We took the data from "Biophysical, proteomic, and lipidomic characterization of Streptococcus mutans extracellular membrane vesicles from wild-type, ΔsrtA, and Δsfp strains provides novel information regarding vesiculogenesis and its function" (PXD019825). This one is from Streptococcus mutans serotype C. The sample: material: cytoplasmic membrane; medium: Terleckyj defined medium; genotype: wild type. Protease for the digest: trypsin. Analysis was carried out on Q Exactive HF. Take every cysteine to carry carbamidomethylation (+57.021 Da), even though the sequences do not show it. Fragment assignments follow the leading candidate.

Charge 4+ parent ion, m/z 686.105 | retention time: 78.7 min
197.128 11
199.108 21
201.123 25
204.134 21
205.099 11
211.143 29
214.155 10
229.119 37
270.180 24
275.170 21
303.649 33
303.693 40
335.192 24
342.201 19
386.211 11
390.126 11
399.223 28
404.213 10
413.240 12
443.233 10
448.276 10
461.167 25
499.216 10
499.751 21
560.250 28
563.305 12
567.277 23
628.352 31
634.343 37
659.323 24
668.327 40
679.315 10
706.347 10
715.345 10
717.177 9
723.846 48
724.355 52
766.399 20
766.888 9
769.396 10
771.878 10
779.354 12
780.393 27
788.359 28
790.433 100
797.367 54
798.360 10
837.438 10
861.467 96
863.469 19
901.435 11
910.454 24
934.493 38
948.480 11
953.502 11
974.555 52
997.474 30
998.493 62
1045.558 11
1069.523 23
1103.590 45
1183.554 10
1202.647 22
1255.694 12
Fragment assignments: b2 199.108, int. LGV 270.180, int. LEV 342.201, int. ELGV 399.223, b5 499.216, y8²⁺ 499.751, y4 560.250, y5 659.323, b14-NH3²⁺ 715.345, b14²⁺ 723.846, b14²⁺ iso1 724.355, b15-NH3²⁺ 771.878, b15²⁺ 780.393, y6 788.359, b9-H2O 863.469, y7 901.435, b10-H2O 934.493, y8 998.493, y9 1069.523
Top hit: TPNGELGVLANHENLIAPLEVHEM[+15.9949]K, highly likely, 90%
Mods: oxidation on M24
Formula: C119H193N33O39S
Share of listed intensity explained: 32%
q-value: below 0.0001
Protein match: ATP synthase epsilon chain (atpC, P95790)
Location: 27-51
Neutral mass: 2740.391 Da
Residues whose order the peaks leave open: T1-P2, N3-E5, L6-N14, H22-K25
Probable second peptide in the scan: MTPILCCGESLETYEAGK [z=3] - y2 204.134, y3 275.170, y4 404.213, b4 443.233, y5 567.277, y6 668.327, y7 797.367, y8 910.454